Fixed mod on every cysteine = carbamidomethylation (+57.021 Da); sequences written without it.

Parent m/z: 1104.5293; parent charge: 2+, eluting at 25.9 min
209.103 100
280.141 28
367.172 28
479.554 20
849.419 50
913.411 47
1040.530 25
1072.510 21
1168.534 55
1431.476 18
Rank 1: AHASPFSGALTPSAPPGPEM(ox)NR (prob. 60%); or none of these (prob. 40%)
Labelled peaks:
mz,ion
913.41,y_8
1168.53,y_11
209.10,b_2
280.14,b_3
367.17,b_4
1040.53,b_11
849.42,y_8-CH4SO

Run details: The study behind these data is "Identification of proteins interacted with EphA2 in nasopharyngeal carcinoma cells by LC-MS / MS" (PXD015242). Taxon: Homo sapiens. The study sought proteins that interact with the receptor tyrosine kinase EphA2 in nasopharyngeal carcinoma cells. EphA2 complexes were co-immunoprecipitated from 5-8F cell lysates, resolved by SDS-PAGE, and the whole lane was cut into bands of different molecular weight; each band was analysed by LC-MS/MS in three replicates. Sample details: strain: 5-8F nasopharyngeal carcinoma cell line; material: cell lysate; health: nasopharyngeal carcinoma; extract: anti-EphA2 co-immunoprecipitate, SDS-PAGE in-gel tryptic digest. Proteolytic enzyme: trypsin. The spectra come from Q Exactive, and fragmentation was by HCD.